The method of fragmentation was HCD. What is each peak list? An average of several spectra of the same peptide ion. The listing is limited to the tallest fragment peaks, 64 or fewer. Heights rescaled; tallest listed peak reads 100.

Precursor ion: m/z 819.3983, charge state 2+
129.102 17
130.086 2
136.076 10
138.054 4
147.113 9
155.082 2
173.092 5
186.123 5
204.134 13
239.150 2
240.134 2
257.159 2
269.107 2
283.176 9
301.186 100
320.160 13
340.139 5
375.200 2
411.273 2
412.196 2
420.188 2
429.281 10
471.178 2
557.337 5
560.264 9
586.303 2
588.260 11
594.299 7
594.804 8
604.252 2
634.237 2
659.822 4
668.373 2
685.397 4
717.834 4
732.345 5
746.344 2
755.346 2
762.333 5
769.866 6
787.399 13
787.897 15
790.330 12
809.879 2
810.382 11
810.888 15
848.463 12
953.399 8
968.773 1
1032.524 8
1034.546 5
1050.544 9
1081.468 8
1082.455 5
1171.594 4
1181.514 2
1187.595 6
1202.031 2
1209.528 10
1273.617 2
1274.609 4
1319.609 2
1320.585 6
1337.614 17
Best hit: VGYMHW(ox)YQQKPGK
Confidence in the match: 0.65
Not ruled out: VGYM(ox)HWYQQKPGK (0.25); VGYMH(ox)WYQQKPGK (0.10)
The fragments leave the site open.
Fragment matches (best match): 147.113 = y1; 204.134 = y2; 301.186 = y3; 429.281 = y4; 557.337 = y5; 685.397 = y6; 848.463 = y7; 1050.544 = y8; 1187.595 = y9; 594.299 = y9^2; 659.822 = y10^2; 769.866 = y12^2; 320.160 = b3; 588.260 = b5; 790.330 = b6; 953.399 = b7; 1081.468 = b8; 1209.528 = b9; 1337.614 = b10; 717.834 = b11^2; 746.344 = b12^2; 130.086 = y1-NH3; 186.123 = y2-H2O; 283.176 = y3-H2O; 411.273 = y4-H2O; 668.373 = y6-NH3; 1319.609 = b10-H2O; 1320.585 = b10-NH3; 129.102 = a2; 560.264 = a5; 762.333 = a6; 1181.514 = a9; 810.382 = prec-H2O^2; 810.888 = prec-NH3^2; 155.082 = internal PG; 257.159 = internal QK; 269.107 = internal MH; 340.139 = internal HW(ox); 420.188 = internal YQQ; 471.178 = internal MHW(ox); 634.237 = internal YMHW(ox); 136.076 = immonium Y; 594.804 = y9^2+i; 1082.455 = b8+i